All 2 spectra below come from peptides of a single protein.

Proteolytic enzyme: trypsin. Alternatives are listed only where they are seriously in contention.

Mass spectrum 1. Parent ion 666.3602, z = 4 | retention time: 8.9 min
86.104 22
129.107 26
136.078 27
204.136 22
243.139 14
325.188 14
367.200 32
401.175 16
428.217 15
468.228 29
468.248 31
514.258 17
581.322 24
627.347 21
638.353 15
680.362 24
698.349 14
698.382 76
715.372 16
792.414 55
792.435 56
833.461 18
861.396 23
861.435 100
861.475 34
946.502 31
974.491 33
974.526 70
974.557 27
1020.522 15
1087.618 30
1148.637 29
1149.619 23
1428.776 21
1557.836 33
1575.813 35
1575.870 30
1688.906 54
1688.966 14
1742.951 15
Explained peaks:
204.136: y2 +GK
367.200: y3 +Y
468.248: y4 +T
581.322: y5 +L
792.435: y7 +PN
1020.522: y9 +VE
1148.637: y10 +K
1575.813: y14
1688.906: y15 +L
401.175: b3 +EDR
514.258: b4 +L
627.347: b5 +L
698.382: b6 +A
861.435: b7 +Y
974.526: b8 +L
1087.618: b9 +L
1428.776: y13-H2O
1557.836: y14-H2O
680.362: b6-H2O
325.188: int(PNL)
136.078: Imm-Y
Peptide: EDRLLAYLLEQGIKVEPNLTYGK
Reliability: confident, 99%
Other candidates: nothing close

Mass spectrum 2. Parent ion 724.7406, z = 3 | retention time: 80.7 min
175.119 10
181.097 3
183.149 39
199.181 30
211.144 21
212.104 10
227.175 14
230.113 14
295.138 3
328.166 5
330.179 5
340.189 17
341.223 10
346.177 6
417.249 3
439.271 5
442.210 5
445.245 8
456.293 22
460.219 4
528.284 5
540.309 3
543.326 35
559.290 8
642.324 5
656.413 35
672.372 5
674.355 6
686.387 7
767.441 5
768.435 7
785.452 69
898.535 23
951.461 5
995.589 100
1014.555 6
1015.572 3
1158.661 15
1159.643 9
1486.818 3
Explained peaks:
175.119: y1 +R
456.293: y4 +PLA
543.326: y5 +S
656.413: y6 +I
898.535: y8 +IE
995.589: y9 +P
1158.661: y10 +Y
1486.818: y13 +VTQ
227.175: b2 +LI
341.223: b3 +N
686.387: b6 +PTF
785.452: b7 +V
1014.555: b9 +TQ
439.271: y4-NH3
767.441: b7-H2O
768.435: b7-NH3
199.181: a2
183.149: int(PI-CO)
211.144: int(PI)
212.104: int(NP)
230.113: int(TQ)
328.166: int(PTF-H2O)
340.189: int(PIE)
346.177: int(PTF)
445.245: int(PTFV)
460.219: int(NPTF)
674.355: int(PTFVTQ)
Peptide: LINPTFVTQYPIEISPLAR
Reliability: confident, 99%
Other candidates: nothing close

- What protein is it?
  Lysine--tRNA ligase (lysS, P56126, Helicobacter pylori).

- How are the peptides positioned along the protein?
  EDRLLAYLLEQGIKVEPNLTYGK (335-357), LINPTFVTQYPIEISPLAR (371-389).

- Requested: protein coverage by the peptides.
  The protein has 501 residues and they cover 42 of them (8%).